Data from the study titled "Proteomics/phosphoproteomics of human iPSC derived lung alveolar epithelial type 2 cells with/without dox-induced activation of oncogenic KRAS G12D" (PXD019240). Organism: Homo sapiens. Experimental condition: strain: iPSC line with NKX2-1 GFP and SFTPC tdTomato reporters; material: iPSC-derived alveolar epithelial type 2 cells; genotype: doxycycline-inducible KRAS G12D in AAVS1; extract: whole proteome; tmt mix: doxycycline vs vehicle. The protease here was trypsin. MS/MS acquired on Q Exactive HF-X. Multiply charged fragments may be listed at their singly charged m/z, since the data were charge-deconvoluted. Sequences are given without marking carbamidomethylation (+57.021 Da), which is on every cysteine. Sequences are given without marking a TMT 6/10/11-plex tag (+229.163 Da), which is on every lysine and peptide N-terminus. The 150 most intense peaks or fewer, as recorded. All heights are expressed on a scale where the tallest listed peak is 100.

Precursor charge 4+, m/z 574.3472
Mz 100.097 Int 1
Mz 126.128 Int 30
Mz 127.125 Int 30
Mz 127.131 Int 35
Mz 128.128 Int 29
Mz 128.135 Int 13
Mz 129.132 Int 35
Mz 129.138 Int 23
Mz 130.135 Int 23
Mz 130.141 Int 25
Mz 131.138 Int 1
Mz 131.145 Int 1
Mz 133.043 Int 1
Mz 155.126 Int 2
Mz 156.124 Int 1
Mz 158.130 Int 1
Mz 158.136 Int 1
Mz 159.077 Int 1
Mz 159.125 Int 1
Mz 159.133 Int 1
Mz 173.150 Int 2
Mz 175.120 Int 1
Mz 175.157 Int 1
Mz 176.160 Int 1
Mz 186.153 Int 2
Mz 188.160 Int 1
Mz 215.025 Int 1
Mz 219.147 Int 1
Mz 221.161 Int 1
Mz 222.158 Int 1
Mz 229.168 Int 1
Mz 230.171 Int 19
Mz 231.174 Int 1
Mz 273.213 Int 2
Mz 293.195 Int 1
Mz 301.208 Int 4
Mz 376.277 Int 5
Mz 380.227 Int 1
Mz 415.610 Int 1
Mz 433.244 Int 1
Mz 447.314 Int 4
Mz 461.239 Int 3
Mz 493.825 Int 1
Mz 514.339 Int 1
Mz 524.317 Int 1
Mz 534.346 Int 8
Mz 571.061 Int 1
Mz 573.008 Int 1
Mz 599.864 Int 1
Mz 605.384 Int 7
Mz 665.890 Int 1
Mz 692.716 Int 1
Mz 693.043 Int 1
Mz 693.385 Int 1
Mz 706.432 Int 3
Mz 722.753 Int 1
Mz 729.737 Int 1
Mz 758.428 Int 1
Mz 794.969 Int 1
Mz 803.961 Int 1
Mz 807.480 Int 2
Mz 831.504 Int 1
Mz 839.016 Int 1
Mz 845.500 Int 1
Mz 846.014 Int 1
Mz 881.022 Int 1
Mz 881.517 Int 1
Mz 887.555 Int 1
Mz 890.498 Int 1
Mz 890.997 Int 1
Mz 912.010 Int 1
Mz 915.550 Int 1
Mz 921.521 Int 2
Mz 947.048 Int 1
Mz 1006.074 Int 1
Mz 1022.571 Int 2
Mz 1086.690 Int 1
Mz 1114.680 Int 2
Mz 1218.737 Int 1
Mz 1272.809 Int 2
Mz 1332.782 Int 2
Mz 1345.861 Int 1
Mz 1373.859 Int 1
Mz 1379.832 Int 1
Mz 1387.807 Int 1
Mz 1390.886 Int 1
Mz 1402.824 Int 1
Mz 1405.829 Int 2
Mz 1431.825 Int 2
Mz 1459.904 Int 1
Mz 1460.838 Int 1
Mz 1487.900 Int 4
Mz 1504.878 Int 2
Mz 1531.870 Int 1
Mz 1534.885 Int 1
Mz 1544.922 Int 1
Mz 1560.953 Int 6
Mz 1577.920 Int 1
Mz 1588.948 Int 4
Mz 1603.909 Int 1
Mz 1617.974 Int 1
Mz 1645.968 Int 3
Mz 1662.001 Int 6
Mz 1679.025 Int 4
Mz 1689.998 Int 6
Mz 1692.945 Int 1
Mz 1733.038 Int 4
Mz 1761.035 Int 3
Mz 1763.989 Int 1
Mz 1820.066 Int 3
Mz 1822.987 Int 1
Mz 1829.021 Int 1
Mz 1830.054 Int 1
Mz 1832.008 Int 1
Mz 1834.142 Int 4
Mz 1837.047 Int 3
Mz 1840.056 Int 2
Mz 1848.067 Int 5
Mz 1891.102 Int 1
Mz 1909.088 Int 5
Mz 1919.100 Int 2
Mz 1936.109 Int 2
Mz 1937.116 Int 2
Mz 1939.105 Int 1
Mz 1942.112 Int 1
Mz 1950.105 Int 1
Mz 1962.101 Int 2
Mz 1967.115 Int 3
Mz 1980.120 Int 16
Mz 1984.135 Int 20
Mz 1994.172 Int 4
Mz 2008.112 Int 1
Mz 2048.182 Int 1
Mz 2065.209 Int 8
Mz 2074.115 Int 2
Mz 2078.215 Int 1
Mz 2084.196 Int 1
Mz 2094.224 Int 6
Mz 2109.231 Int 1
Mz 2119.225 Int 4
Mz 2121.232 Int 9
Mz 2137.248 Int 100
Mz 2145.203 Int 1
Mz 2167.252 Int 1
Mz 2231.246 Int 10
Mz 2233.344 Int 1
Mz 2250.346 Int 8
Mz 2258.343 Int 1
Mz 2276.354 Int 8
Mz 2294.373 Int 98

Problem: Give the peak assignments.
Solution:
  376.277 y1
  447.314 y2
  534.346 y3
  605.384 y4
  706.432 y5
  807.480 y6
  921.521 y7
  1022.571 y8
  1379.832 y9
  1834.142 y11
  1994.172 y12
  301.208 b1
  461.239 b2
  915.550 b4
  1272.809 b5
  1373.859 b6
  1487.900 b7
  1588.948 b8
  1689.998 b9
  845.500 b9++
  1761.035 b10
  881.022 b10++
  1848.067 b11
  1919.100 b12
  1830.054 b11-H2O
  273.213 a1
  433.244 a2
  887.555 a4
  1345.861 a6
  1459.904 a7
  1560.953 a8
  1662.001 a9
  1733.038 a10
  1820.066 a11
  1891.102 a12
  2294.373 precursor
  133.043 C(cam) immonium
  230.171 cleaved tag
  126.128 reporter
  127.125 reporter
  127.131 reporter
  128.128 reporter
  128.135 reporter
  129.132 reporter
  129.138 reporter
  130.135 reporter
  130.141 reporter
  131.138 reporter
  131.145 reporter
  231.174 cleaved tag isotope
  881.517 b10++ isotope

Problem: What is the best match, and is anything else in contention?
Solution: ACPKKTNTTASAK
Posterior probability: 0.99

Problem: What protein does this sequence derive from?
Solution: Treacle protein (TCOF1, Q13428), residues 643 to 655.

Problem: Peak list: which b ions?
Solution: b1, b2, b4, b5, b6, b7, b8, b9, b10, b11 and b12.

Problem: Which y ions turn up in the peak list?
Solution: y1, y2, y3, y4, y5, y6, y7, y8, y9, y11 and y12.